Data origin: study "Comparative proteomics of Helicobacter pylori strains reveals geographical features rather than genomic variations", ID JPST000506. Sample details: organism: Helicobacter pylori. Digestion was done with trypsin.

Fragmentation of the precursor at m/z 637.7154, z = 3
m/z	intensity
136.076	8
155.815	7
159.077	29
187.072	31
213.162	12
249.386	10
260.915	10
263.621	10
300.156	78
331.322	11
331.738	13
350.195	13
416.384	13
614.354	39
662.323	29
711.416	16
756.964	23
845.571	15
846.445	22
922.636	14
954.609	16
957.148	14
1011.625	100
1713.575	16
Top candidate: DALVAFALVGVLKPVVGDK, high, 90%
PTMs: none | Molecular formula: C90H151N21O24 | Precursor mass error: +0.1 ppm | Intensity explained: 60% | Bonds covered: 6 of 18 | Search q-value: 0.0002 | Neutral mass: 1910.124 Da
What each peak is:
mz,ion
159.077,a2+
187.072,b2+
213.162,internal LV
300.156,b3+
614.354,y6+
756.964,y15++
954.609,y9+
1011.625,y10+